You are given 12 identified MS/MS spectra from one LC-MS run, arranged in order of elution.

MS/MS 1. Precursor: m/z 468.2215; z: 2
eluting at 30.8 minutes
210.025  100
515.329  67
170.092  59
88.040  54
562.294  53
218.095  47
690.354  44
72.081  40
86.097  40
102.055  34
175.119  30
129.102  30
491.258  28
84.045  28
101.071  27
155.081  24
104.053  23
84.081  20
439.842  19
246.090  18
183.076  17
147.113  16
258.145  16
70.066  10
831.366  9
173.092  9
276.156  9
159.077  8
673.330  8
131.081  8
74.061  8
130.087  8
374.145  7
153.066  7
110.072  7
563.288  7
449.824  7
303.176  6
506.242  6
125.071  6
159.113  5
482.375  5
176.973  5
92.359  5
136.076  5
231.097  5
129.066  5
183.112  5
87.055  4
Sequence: NMQASTGAR
Assignment confidence: 0.99
PTMs: none; Precursor error: -0.7 ppm; Explained intensity: 33%; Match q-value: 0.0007
Matched peaks: y6 = 562.294, a2 = 218.095, y7 = 690.354, y1 = 175.119, y5 = 491.258, immonium Q-NH3 = 84.045, immonium Q = 101.071, immonium M = 104.053, b2 = 246.090, y7-NH3 = 673.330, immonium T = 74.061, b3 = 374.145, y3 = 303.176, a1 = 87.055

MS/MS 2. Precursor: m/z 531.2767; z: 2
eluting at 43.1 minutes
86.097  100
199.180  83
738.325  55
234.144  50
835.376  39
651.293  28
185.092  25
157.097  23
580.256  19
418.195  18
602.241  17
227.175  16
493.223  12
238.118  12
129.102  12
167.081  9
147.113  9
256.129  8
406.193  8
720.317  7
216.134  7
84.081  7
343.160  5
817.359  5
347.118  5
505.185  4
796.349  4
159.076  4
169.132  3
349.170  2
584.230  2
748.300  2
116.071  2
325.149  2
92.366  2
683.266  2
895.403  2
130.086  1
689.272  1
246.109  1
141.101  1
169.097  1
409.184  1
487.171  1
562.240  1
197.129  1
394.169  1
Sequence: LIPSASSGDSK
Assignment confidence: 0.99
PTMs: none; Precursor error: -1.1 ppm; Explained intensity: 92%; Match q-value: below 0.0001
Matched peaks: immonium L/I = 86.097, a2 = 199.180, y8 = 738.325, y2 = 234.144, y9 = 835.376, y7 = 651.293, PS internal = 185.092, PS-CO internal = 157.097, y6 = 580.256, y9++ = 418.195, b2 = 227.175, y5 = 493.223, PSA-H2O internal = 238.118, y1-H2O = 129.102, PS-H2O internal = 167.081, y1 = 147.113, PSA internal = 256.129, y4 = 406.193, y8-H2O = 720.317, y2-H2O = 216.134, immonium K-NH3 = 84.081, PSAS internal = 343.160, y9-H2O = 817.359, SSGD internal = 347.118, SA internal = 159.076, y3 = 349.170, y1-NH3 = 130.086, SAS internal = 246.109, y9-H2O++ = 409.184, y6-H2O = 562.240

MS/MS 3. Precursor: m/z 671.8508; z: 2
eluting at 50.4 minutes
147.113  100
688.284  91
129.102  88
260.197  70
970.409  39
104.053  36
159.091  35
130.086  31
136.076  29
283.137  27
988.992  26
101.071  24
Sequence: SREEGEPGQIIK
Assignment confidence: 0.90
PTMs: none; Precursor error: -1.3 ppm; Explained intensity: 74%; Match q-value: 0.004
Matched peaks: y1 = 147.113, b6 = 688.284, y1-H2O = 129.102, y2 = 260.197, b9 = 970.409, y1-NH3 = 130.086, immonium Q = 101.071

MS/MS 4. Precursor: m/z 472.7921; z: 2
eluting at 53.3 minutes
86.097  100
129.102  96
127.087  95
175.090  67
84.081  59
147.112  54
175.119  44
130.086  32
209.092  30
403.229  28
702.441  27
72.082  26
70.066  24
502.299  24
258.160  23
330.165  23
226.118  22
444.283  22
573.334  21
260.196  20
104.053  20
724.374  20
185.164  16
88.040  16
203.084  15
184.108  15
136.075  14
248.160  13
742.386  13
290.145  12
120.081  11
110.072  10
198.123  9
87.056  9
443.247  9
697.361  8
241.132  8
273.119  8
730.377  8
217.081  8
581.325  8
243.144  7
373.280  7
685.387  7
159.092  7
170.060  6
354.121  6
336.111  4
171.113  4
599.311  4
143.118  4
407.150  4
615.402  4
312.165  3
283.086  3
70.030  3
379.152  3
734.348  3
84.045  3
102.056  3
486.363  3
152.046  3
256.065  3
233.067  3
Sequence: NKSELLLK
Assignment confidence: 0.99
PTMs: none; Precursor error: -0.6 ppm; Explained intensity: 41%; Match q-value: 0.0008
Matched peaks: immonium L/I = 86.097, y1-H2O = 129.102, immonium K-NH3 = 84.081, y1 = 147.112, y1-NH3 = 130.086, y6 = 702.441, SEL internal = 330.165, b2-NH3 = 226.118, y2 = 260.196, a1 = 87.056, SELL internal = 443.247, b2 = 243.144, y3 = 373.280, b6 = 685.387, y5 = 615.402, b3-H2O = 312.165, immonium E-H2O = 84.045, immonium E = 102.056, y4 = 486.363

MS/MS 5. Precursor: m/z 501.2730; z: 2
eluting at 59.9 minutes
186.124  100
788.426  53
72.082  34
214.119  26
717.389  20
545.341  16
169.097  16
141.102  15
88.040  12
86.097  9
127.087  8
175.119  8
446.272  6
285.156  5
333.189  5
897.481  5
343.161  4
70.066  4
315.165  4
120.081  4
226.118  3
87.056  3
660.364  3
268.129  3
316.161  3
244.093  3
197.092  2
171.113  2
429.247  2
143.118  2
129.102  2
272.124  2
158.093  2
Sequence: NVAGDVIGTR
Assignment confidence: 0.99
PTMs: none; Precursor error: +1.3 ppm; Explained intensity: 85%; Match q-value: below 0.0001
Matched peaks: a2 = 186.124, y8 = 788.426, immonium V = 72.082, b2 = 214.119, y7 = 717.389, y5 = 545.341, immonium D = 88.040, immonium L/I = 86.097, y1 = 175.119, y4 = 446.272, b3 = 285.156, y3 = 333.189, VAGD internal = 343.161, a1 = 87.056, y6 = 660.364, b3-NH3 = 268.129, y3-NH3 = 316.161, AGD internal = 244.093, b2-NH3 = 197.092, VA internal = 171.113, y4-NH3 = 429.247, VA-CO internal = 143.118, GDV internal = 272.124, y1-NH3 = 158.093

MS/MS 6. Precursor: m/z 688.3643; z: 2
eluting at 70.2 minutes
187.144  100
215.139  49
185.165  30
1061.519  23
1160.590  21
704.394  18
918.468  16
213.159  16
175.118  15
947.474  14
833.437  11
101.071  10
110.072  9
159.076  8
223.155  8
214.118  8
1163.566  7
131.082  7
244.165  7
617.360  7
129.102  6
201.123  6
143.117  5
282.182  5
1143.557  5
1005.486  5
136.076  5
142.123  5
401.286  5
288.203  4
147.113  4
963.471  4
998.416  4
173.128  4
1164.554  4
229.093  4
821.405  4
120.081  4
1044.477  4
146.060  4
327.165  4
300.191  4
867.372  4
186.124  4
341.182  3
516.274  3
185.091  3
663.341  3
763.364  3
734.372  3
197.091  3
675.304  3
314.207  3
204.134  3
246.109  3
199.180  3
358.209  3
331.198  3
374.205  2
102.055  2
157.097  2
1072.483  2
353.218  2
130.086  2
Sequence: VLSASPSAFSANPK
Assignment confidence: 0.99
PTMs: none; Precursor error: -0.2 ppm; Explained intensity: 27%; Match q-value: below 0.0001
Matched peaks: a2 = 185.165, y9 = 918.468, b2 = 213.159, b10 = 947.474, y12 = 1163.566, y2 = 244.165, y1-H2O = 129.102, b3-H2O = 282.182, y10 = 1005.486, y1 = 147.113, y8 = 821.405, immonium F = 120.081, b3 = 300.191, y3-NH3 = 341.182, y5 = 516.274, y6 = 663.341, y7 = 734.372, SAS internal = 246.109, y3 = 358.209, b4-H2O = 353.218, y1-NH3 = 130.086
Probable co-eluting peptide: TIVNNESSEIIR (2+, m/z 687.86): y1 = 175.118, b2 = 215.139, y2 = 288.203, b3 = 314.207, y3 = 401.286, y5 = 617.360, y6 = 704.394, y7 = 833.437, y9 = 1061.519, y10 = 1160.590

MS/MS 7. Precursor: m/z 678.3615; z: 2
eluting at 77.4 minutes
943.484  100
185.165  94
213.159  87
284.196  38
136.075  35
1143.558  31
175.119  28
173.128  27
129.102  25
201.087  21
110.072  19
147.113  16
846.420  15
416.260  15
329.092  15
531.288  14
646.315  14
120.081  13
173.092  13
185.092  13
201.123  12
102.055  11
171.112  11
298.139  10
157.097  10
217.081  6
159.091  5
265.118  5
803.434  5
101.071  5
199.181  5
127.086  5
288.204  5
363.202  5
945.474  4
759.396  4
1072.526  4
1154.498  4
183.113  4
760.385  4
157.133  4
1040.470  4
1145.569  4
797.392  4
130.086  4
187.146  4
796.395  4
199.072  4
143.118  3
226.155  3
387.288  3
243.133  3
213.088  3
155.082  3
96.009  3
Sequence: LVAEPSIDDQIR
Assignment confidence: 0.99
PTMs: none; Precursor error: -0.6 ppm; Explained intensity: 71%; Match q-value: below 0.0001
Matched peaks: y8 = 943.484, a2 = 185.165, b2 = 213.159, b3 = 284.196, y10 = 1143.558, y1 = 175.119, SI-CO internal = 173.128, AE internal = 201.087, y3 = 416.260, y4 = 531.288, y5 = 646.315, AE-CO internal = 173.092, PS internal = 185.092, SI internal = 201.123, immonium E = 102.055, VA internal = 171.112, AEP internal = 298.139, PS-CO internal = 157.097, immonium Q = 101.071, y2 = 288.204, y6 = 759.396, y9 = 1072.526, SI-H2O internal = 183.113, VA-CO internal = 143.118

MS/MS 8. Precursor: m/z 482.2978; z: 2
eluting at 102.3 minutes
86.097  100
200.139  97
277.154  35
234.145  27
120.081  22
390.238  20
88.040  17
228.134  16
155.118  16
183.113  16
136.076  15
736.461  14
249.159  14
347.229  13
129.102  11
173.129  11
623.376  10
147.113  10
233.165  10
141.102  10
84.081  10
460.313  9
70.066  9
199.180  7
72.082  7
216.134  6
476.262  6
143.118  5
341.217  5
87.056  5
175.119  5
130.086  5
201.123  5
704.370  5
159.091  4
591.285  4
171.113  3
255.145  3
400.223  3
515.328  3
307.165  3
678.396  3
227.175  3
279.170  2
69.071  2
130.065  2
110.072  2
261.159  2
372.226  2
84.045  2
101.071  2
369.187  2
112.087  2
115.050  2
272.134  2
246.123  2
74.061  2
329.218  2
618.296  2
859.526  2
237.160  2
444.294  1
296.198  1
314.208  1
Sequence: NILYLISK
Assignment confidence: 0.99
PTMs: none; Precursor error: +1.0 ppm; Explained intensity: 73%; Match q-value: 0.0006
Matched peaks: immonium L/I = 86.097, a2 = 200.139, LY internal = 277.154, y2 = 234.145, ILY internal = 390.238, b2 = 228.134, IS-H2O internal = 183.113, immonium Y = 136.076, y6 = 736.461, LY-CO internal = 249.159, y3 = 347.229, y1-H2O = 129.102, IS-CO internal = 173.129, y5 = 623.376, y1 = 147.113, immonium K-NH3 = 84.081, y4 = 460.313, IL-CO internal = 199.180, y2-H2O = 216.134, b3 = 341.217, a1 = 87.056, y1-NH3 = 130.086, IS internal = 201.123, IL internal = 227.175, y3-H2O = 329.218, LIS-H2O internal = 296.198, LIS internal = 314.208

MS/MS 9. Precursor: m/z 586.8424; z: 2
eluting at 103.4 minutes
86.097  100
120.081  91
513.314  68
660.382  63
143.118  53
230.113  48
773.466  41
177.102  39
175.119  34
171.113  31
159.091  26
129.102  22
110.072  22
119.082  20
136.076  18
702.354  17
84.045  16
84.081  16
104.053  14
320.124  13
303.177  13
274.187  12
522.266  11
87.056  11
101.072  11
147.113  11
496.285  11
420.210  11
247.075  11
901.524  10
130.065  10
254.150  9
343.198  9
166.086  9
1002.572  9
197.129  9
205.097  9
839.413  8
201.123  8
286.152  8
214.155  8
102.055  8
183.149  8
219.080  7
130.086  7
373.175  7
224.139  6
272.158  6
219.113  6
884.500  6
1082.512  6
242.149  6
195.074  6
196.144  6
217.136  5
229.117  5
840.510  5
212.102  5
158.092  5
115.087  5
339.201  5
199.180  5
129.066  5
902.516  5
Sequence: GITQLFPIQR
Assignment confidence: 0.99
PTMs: none; Precursor error: -0.9 ppm; Explained intensity: 54%; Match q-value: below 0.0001
Matched peaks: immonium L/I = 86.097, immonium F = 120.081, y4 = 513.314, a2 = 143.118, TQ internal = 230.113, y6 = 773.466, y1 = 175.119, b2 = 171.113, immonium Q-NH3 = 84.045, y2 = 303.177, immonium Q = 101.072, y7 = 901.524, b3-H2O = 254.150, ITQ internal = 343.198, y8 = 1002.572, y2-NH3 = 286.152, QL-CO internal = 214.155, b3 = 272.158, y7-NH3 = 884.500, QL internal = 242.149, TQ-H2O internal = 212.102, y1-NH3 = 158.092, PIQ internal = 339.201

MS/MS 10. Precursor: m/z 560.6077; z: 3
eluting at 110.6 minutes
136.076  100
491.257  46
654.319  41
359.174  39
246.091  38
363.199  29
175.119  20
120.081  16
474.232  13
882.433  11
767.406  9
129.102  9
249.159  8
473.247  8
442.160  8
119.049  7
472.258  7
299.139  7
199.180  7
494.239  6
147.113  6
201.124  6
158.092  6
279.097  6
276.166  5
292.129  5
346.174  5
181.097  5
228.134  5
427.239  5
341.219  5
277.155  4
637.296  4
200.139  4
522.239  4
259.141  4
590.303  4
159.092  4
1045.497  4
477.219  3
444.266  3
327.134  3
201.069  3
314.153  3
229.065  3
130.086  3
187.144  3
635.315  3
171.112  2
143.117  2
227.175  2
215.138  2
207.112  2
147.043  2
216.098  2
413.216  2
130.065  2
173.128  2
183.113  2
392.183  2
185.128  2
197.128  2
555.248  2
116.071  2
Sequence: MNLIYYDLYQSTR
Assignment confidence: 0.99
PTMs: none; Precursor error: -0.7 ppm; Explained intensity: 81%; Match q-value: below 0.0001
Matched peaks: immonium Y = 136.076, y4 = 491.257, y5 = 654.319, b3 = 359.174, b2 = 246.091, y3 = 363.199, y1 = 175.119, y4-NH3 = 474.232, y7 = 882.433, y6 = 767.406, IY-CO internal = 249.159, y4-H2O = 473.247, YYD internal = 442.160, b4 = 472.258, YY-CO internal = 299.139, LI-CO internal = 199.180, y1-NH3 = 158.092, YD internal = 279.097, y2 = 276.166, YQ internal = 292.129, y3-NH3 = 346.174, NL internal = 228.134, NLI internal = 341.219, IY internal = 277.155, y5-NH3 = 637.296, NL-CO internal = 200.139, y2-NH3 = 259.141, y8 = 1045.497, a4 = 444.266, YY internal = 327.134, b2-NH3 = 229.065, b5 = 635.315, LI internal = 227.175, QS internal = 216.098, YDL internal = 392.183, IYYD internal = 555.248

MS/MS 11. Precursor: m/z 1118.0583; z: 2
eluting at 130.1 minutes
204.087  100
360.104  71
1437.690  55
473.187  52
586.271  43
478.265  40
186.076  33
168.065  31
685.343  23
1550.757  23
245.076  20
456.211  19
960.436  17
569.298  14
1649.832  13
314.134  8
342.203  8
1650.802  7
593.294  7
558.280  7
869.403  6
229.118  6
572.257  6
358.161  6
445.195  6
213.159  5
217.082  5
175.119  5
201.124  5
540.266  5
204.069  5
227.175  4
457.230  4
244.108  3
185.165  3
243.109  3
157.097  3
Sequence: DEDLLVLPTDAALFEDPSFK
Assignment confidence: 0.90
PTMs: none; Precursor error: +1.2 ppm; Explained intensity: 65%; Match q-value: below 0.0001
Matched peaks: b3 = 360.104, y13 = 1437.690, b4 = 473.187, b5 = 586.271, y4 = 478.265, b6 = 685.343, y14 = 1550.757, b2 = 245.076, PTDAA internal = 456.211, y15 = 1649.832, PTD internal = 314.134, DLL internal = 342.203, y5 = 593.294, a5 = 558.280, y7 = 869.403, DL internal = 229.118, EDL internal = 358.161, a4 = 445.195, LV internal = 213.159, a2 = 217.082, DL-CO internal = 201.124, LL internal = 227.175, LV-CO internal = 185.165

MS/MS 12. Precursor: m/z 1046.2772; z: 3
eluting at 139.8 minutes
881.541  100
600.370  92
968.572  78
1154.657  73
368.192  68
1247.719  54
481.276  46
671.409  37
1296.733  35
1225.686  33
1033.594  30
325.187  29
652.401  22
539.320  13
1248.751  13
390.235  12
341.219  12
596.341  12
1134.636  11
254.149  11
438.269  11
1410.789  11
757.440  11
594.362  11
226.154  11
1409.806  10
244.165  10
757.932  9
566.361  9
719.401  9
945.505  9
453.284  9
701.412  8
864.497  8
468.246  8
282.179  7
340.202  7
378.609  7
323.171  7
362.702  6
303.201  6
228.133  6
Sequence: ITPNILKPDLAAPGVNILAAWSPIAPISGVK
Assignment confidence: 0.90
PTMs: none; Precursor error: +1.2 ppm; Explained intensity: 83%; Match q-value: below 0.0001
Matched peaks: y9 = 881.541, y6 = 600.370, y10 = 968.572, y11 = 1154.657, PGVN internal = 368.192, b12 = 1247.719, PGVNI internal = 481.276, y7 = 671.409, y13 = 1296.733, y12 = 1225.686, PNI internal = 325.187, b6 = 652.401, b5 = 539.320, y4 = 390.235, NIL internal = 341.219, PGV internal = 254.149, PNIL internal = 438.269, PGVNIL internal = 594.362, KP internal = 226.154, y14 = 1409.806, PNILK internal = 566.361, b14++ = 701.412, b17++ = 864.497, PDLAA internal = 468.246, PIA internal = 282.179, y3 = 303.201, NI internal = 228.133

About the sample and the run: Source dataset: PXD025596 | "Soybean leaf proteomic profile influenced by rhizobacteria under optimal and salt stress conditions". The sample analysed here came from Glycine max. Sample conditions: material: leaf; setting: growth chamber, vermiculite; time: 28 days after planting. Peptides were generated by digestion with trypsin. Instrument for these spectra: Q Exactive HF.